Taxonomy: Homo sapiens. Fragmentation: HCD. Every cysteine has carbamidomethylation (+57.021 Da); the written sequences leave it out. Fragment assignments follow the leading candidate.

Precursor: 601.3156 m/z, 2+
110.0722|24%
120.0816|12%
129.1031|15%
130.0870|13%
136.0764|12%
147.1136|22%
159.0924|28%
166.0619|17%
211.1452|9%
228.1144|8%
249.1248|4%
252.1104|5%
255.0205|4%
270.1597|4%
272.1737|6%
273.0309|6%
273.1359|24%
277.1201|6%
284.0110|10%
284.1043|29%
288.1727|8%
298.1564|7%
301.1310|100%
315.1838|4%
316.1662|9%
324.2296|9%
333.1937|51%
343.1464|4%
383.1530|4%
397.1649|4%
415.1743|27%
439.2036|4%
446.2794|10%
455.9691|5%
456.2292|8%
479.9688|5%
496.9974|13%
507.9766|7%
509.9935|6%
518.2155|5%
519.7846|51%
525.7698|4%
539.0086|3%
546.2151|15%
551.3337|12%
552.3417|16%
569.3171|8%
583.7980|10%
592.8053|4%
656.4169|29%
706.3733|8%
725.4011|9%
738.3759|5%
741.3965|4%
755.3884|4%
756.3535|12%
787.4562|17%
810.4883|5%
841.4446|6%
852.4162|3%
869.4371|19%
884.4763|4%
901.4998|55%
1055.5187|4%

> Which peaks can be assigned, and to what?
{"y1": 147.1136, "y2": 333.1937, "y3": 446.2794, "y5": 656.4169, "y6": 787.4562, "y7": 901.4998, "y8++": 519.7846, "b2": 301.1310, "b3": 415.1743, "b4": 546.2151, "b6": 756.3535, "b7": 869.4371, "b8": 1055.5187, "y1-H2O": 129.1031, "y1-NH3": 130.0870, "y2-H2O": 315.1838, "y2-NH3": 316.1662, "y7-NH3": 884.4763, "b3-H2O": 397.1649, "b7-NH3": 852.4162, "a2": 273.1359, "a7": 841.4446, "parent-NH3++": 592.8053, "int PL": 211.1452, "int HN": 252.1104, "int PLI": 324.2296, "int NMP": 343.1464, "int HNM": 383.1530, "int NMPL": 456.2292, "immonium H": 110.0722, "immonium Y": 136.0764, "immonium W": 159.0924}

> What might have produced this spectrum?
YHNMPLIWK
How sure: 99%
Alternative assignments: -

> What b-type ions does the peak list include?
b2, b3, b4, b6, b7 and b8.

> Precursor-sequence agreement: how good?
Expected m/z 601.3130; deviation +4.4 ppm.

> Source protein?
Small ribosomal subunit protein mS27 (MRPS27, Q92552), residues 244 to 252.

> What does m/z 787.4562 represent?
The peak at m/z 787.4562 belongs to y6, i.e. the last 6 residues (MPLIWK), charge 1+.